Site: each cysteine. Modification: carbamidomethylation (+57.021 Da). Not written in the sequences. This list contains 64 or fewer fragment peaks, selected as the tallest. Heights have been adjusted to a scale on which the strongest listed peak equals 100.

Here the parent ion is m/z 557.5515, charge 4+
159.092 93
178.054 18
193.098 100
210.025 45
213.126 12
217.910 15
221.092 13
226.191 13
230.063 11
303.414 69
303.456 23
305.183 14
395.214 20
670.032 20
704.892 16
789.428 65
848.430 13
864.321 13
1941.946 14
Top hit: GYWGNKIGKPHTVPCKVTGK [90%]
Formula: C101H159N29O26S; Calculated monoisotopic mass: 2226.1732 Da; Precursor error: +1.7 ppm; Intensity explained: 57%; Cleavages seen: 5 of 19; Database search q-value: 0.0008; Source protein: Small ribosomal subunit protein uS5 (Dvir\GJ21626, B4LRC7); Protein's organism: Drosophila virilis; Measured neutral mass: 2226.177 Da; Residues whose order the peaks leave open: G1-Y2, W3-I7, G8-V13, P14-C15, K16-V17, T18-K20
Peaks accounted for: 305.183 -> y3, 789.428 -> y7, 395.214 -> y7++, 704.892 -> y13++, 221.092 -> b2, 848.430 -> b15++, 193.098 -> a2, 159.092 -> immonium W

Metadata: The sample comes from Drosophila virilis. Proteins were proteolysed with trypsin. Measured on Q Exactive HF (HCD).